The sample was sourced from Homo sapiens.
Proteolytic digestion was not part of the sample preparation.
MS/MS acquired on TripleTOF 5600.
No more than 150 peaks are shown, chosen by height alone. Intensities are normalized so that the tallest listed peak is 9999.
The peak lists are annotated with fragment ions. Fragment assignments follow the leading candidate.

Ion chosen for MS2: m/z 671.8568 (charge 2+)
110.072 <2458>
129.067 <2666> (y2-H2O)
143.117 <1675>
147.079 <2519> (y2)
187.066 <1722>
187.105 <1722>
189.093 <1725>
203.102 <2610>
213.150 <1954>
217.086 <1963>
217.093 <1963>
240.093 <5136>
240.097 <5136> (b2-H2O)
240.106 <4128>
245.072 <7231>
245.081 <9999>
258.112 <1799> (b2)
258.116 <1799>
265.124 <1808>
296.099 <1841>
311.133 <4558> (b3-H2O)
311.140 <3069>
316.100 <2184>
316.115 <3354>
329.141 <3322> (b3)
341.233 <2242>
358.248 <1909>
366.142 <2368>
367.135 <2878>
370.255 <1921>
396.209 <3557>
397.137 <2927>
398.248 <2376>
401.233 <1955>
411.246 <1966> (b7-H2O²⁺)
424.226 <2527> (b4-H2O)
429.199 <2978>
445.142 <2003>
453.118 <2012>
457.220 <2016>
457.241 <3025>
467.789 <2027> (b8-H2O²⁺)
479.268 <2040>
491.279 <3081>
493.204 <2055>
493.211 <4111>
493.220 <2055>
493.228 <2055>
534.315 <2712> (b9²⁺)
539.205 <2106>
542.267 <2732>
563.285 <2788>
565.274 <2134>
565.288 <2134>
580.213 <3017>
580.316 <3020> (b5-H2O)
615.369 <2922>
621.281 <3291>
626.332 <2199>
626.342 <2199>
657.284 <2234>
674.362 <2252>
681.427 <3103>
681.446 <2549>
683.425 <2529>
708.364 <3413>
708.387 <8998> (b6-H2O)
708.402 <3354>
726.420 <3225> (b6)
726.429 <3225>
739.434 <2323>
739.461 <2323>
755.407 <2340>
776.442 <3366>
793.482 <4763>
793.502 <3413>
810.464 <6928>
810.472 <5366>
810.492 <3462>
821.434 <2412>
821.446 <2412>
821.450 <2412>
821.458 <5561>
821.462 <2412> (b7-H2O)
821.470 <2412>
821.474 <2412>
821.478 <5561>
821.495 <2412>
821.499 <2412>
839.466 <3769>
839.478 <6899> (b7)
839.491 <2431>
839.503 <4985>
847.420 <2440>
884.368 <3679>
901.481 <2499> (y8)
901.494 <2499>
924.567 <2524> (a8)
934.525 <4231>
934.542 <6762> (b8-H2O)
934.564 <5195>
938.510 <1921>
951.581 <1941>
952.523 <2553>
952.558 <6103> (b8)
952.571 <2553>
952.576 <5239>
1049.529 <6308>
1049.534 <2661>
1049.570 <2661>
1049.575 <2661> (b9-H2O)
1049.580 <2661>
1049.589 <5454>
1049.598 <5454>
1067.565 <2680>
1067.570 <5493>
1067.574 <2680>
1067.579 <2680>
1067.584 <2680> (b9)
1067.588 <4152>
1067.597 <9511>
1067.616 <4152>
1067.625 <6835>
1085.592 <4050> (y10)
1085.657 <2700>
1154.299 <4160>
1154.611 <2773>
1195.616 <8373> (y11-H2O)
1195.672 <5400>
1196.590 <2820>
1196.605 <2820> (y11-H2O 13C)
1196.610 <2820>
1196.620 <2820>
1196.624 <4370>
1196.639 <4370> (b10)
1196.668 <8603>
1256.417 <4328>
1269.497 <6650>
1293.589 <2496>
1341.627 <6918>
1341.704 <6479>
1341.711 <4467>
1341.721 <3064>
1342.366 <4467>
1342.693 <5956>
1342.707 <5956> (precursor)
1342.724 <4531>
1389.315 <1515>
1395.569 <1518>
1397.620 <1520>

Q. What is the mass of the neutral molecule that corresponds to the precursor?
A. In daltons, 1341.699, from (m/z − 1.00728) × 2.

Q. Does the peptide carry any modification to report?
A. No reportable modification.

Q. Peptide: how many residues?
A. 12 amino acid residues.

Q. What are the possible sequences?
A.
1. EQAIRQILDEAG	99%

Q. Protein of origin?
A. Vinculin (VCL, P18206), residues 296 to 307.

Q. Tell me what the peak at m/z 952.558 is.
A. The m/z 952.558 peak is b8, meaning the first 8 residues (EQAIRQIL), charge 1+.

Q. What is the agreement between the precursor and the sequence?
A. theoretical_mz=671.8517; error=+7.6 ppm.